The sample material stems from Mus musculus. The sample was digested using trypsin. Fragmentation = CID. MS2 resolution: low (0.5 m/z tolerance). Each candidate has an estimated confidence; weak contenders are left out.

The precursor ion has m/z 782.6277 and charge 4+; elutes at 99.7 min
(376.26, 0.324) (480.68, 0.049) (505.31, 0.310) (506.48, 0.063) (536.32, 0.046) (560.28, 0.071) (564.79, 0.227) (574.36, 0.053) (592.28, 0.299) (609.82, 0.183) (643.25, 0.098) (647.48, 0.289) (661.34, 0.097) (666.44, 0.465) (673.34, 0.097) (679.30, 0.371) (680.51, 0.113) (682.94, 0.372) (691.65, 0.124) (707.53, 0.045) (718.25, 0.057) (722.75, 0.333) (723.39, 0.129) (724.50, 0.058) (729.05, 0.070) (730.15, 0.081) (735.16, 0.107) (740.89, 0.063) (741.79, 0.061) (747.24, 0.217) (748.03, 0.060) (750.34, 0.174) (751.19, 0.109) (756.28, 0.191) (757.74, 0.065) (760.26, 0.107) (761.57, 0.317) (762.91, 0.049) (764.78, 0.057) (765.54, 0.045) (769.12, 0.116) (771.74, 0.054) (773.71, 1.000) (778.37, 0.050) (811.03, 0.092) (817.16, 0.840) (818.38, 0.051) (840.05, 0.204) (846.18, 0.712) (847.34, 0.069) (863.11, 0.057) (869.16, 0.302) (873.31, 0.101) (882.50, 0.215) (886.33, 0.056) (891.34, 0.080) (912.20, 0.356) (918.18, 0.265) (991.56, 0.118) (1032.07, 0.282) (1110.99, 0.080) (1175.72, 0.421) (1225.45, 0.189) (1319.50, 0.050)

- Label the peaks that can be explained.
  y1 376.26; y2 505.31; y2 isotope 506.48; y3-H2O 574.36; y3 592.28; y10^2 643.25; b9^2 647.48; y4-H2O or y16^3 661.34; y4 679.30; b10^2 682.94; y17^3 723.39; b5 760.26; y5 778.37; b6 873.31; y14^2 882.50; y15^2 918.18; y16^2 or y7-NH3 991.56; b16^2 1032.07; b18^2 1110.99; b19^2 1175.72; b20^2 1225.45

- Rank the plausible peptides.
  [TMT6plex]-DSEAQISWFAPEDHGYGTEVSSEK[TMT6plex]
Estimated confidence: firm, 99%

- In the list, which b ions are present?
  b5, b6, b9, b10, b16, b18, b19 and b20.

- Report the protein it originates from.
  ATP-dependent DNA/RNA helicase DHX36 (Dhx36, Q8VHK9), residues 102 to 125.